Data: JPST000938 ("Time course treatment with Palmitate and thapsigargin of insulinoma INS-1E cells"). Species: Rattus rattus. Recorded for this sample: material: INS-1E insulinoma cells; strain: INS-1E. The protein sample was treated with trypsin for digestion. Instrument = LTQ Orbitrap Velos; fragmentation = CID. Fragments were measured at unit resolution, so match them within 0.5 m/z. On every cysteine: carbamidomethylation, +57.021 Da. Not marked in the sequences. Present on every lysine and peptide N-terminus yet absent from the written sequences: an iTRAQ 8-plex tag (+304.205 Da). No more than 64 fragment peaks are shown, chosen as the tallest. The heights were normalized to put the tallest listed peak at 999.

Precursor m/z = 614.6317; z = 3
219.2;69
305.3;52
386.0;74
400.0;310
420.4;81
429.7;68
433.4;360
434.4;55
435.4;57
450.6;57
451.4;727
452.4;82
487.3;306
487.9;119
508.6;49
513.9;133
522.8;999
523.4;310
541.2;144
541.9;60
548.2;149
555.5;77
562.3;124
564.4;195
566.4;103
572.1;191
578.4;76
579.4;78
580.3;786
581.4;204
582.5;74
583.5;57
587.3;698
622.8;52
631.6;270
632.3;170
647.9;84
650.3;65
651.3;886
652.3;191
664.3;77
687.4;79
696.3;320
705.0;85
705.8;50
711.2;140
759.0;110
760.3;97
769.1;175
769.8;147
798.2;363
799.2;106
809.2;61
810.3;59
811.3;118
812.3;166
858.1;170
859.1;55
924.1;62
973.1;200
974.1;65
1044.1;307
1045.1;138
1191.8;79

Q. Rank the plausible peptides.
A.
1. QDYM[+15.9949]DAM[+15.9949]AEK	very high, 99%

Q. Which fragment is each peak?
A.
| m/z | ion |
|---|---|
| 451.4 | y1 |
| 580.3 | y2 |
| 651.3 | y3 |
| 798.2 | y4 |
| 400.0 | y4 2+ |
| 435.4 | y5 2+ |
| 566.4 | y7 2+ |
| 647.9 | y8 2+ |
| 705.0 | y9 2+ |
| 548.2 | b2 |
| 711.2 | b3 |
| 858.1 | b4 |
| 973.1 | b5 |
| 487.3 | b5 2+ |
| 1044.1 | b6 |
| 522.8 | b6 2+ |
| 631.6 | b8 2+ |
| 696.3 | b9 2+ |
| 562.3 | y2-H2O |
| 513.9 | b6-H2O 2+ |
| 587.3 | b7-H2O 2+ |
| 622.8 | b8-H2O 2+ |
| 687.4 | b9-H2O 2+ |
| 433.4 | b1 or y1-H2O |
| 452.4 | y1 isotope |
| 581.4 | y2 isotope |
| 652.3 | y3 isotope |
| 799.2 | y4 isotope |
| 859.1 | b4 isotope |
| 974.1 | b5 isotope |
| 1045.1 | b6 isotope |

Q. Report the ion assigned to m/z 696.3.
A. Assignment for m/z 696.3: b9 2+, i.e. the first 9 residues (QDYMDAMAE), charge 2+.

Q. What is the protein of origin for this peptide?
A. Prkr interacting protein 1 (IL11 inducible) (Prkrip1, A0A8I5ZUA4, Rattus norvegicus), residues 93 to 102.

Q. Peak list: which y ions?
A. y1, y2, y3, y4, y5, y7, y8 and y9.